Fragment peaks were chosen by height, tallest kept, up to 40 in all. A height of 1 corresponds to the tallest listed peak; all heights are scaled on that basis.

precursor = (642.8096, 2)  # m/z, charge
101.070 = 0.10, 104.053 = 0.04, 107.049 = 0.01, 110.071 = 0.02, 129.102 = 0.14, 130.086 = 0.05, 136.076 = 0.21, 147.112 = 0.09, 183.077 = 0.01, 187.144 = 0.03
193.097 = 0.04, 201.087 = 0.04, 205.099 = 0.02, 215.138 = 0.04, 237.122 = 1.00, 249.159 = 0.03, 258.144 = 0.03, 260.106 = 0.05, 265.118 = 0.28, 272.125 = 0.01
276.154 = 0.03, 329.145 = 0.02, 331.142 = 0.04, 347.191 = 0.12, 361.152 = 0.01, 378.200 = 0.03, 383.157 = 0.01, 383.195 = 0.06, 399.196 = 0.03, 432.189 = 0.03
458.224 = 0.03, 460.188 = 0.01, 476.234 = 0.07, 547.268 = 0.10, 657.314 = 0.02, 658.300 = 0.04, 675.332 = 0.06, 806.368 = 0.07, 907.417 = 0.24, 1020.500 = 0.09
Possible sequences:
* TYLTMQAEAEK (secure)
Elemental formula: C55H89N13O20S; Bonds covered: 9 of 10; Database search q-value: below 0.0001; Stretches of unproven order: T1-Y2
Interpreted peaks: 101.070: Imm-Q, 104.053: Imm-M, 129.102: y1-H2O, 130.086: y1-NH3, 136.076: Imm-Y, 147.112: y1, 183.077: internal-AE-H2O, 187.144: internal-LT-CO, 201.087: internal-AE, 215.138: internal-LT, 237.122: a2, 258.144: y2-H2O, 260.106: internal-MQ, 265.118: b2, 272.125: internal-AEA, 276.154: y2, 329.145: internal-QAE, 331.142: internal-MQA, 347.191: y3, 361.152: internal-TMQ, 378.200: b3, 432.189: internal-TMQA, 458.224: y4-H2O, 460.188: internal-MQAE, 476.234: y4, 547.268: y5, 657.314: y6-H2O, 658.300: y6-NH3, 675.332: y6, 806.368: y7, 907.417: y8, 1020.500: y9

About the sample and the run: Recorded for this sample: material: cell pellet. Digest: trypsin. The data come from Q Exactive.